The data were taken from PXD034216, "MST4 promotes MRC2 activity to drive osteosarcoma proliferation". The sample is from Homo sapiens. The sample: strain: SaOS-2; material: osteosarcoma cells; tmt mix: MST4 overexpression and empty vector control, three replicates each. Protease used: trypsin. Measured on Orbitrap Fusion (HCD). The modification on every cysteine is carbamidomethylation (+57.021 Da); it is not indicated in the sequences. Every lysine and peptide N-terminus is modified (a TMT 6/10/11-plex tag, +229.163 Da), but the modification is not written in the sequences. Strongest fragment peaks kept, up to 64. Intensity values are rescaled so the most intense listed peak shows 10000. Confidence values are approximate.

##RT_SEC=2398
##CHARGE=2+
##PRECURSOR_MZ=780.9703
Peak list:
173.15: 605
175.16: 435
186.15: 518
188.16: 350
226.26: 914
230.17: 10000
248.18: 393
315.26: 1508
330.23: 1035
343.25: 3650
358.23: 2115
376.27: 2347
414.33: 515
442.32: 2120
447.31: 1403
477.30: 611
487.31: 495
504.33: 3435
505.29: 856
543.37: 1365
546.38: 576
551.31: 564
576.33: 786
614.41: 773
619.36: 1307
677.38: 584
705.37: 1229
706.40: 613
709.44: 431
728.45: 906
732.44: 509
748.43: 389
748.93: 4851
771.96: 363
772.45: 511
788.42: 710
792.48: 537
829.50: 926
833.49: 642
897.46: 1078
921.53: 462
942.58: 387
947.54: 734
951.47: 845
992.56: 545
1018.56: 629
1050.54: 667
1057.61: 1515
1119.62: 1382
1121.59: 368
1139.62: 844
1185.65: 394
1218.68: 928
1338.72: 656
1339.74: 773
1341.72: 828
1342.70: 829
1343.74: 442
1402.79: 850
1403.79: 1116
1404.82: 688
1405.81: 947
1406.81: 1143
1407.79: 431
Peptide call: LVTANTIDQK (very high, 99%)
Elemental formula: C63[13C]8H123N15[15N]2O21 | Precursor error: -1.8 ppm | Cleavages seen: 9 of 9 | Source protein: Lymphoid-specific helicase (HELLS, Q9NRZ9) | Location: 722-731 | Species: Homo sapiens | Neutral mass: 1559.926 Da | Residues the ladder does not order: none
Ion assignments: [(230.17, "whole tag"), (315.26, "a1"), (343.25, "b1"), (376.27, "y1"), (414.33, "a2"), (442.32, "b2"), (487.31, "y2-NH3"), (504.33, "y2"), (543.37, "b3"), (551.31, "y8-H2O²⁺"), (614.41, "b4"), (619.36, "y3"), (728.45, "b5"), (732.44, "y4"), (772.45, "precursor-NH3²⁺"), (829.50, "b6"), (833.49, "y5"), (942.58, "b7"), (947.54, "y6"), (1018.56, "y7"), (1057.61, "b8"), (1119.62, "y8"), (1185.65, "b9"), (1218.68, "y9")]